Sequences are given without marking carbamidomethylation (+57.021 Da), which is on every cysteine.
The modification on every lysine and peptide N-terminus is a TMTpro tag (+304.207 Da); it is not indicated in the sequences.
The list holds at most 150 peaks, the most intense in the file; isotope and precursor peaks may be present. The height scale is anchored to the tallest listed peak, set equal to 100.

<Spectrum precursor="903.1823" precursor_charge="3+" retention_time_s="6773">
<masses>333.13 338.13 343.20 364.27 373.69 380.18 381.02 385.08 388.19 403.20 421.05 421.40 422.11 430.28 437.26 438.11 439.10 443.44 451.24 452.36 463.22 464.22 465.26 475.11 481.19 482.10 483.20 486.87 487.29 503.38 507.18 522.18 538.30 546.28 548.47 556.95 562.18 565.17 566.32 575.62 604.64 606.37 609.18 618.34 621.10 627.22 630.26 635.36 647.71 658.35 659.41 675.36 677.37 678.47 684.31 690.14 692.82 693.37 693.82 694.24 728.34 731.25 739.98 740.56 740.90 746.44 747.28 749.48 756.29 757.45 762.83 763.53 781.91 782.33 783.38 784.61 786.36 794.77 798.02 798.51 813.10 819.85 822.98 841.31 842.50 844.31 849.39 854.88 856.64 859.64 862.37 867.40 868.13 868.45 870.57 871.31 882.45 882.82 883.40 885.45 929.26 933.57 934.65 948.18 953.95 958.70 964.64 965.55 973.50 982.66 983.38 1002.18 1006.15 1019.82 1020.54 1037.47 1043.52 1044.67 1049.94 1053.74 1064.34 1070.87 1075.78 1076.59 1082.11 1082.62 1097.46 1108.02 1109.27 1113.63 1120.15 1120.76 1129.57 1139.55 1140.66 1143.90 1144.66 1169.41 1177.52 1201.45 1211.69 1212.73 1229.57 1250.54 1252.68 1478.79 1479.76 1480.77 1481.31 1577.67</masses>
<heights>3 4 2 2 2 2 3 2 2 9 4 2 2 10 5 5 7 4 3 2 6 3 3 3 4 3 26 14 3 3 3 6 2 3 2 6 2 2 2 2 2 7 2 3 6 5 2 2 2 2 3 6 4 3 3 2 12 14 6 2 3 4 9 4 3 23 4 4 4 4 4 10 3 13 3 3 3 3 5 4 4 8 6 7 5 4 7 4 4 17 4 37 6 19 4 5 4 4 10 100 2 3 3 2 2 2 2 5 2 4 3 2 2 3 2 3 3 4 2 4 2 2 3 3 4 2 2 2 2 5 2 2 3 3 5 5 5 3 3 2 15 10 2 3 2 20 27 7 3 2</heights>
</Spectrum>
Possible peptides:
* DALAALLASVPELSAVVHTAGIER - 90%
Monoisotopic mass: 2706.5241 Da
Mass error: +0.4 ppm
Explained intensity: 18%
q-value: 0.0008
From protein: Malonyl CoA-acyl carrier protein transacylase (KY5_7335, A0A291QLL4)
Taxon: Streptomyces formicae
Measured neutral mass: 2706.525 Da
Fragment matches:
mz,ion
882.45,y(8)
1139.55,y(11) +SAV
1252.68,y(12) +L
1478.79,y(14) +PE
763.53,y(23)^3+
675.36,b(4)
746.44,b(5) +A
430.28,b(6)^2+ +L
486.87,b(7)^2+ +L
1211.69,b(10)-18
739.98,y(14)^2+ or y(22)^3+
859.64,b(6) or y(17)-18^2+
747.28,b(5) M+1
1212.73,b(10)-18 M+1

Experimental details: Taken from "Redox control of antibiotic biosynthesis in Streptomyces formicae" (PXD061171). organism=Streptomyces formicae. Sample details: material: whole-cell biomass; medium: SFM agar; time: 5 days growth. Enzyme: trypsin. Acquisition: CID on Orbitrap Eclipse. Fragments were measured at unit resolution, so match them within 0.5 m/z.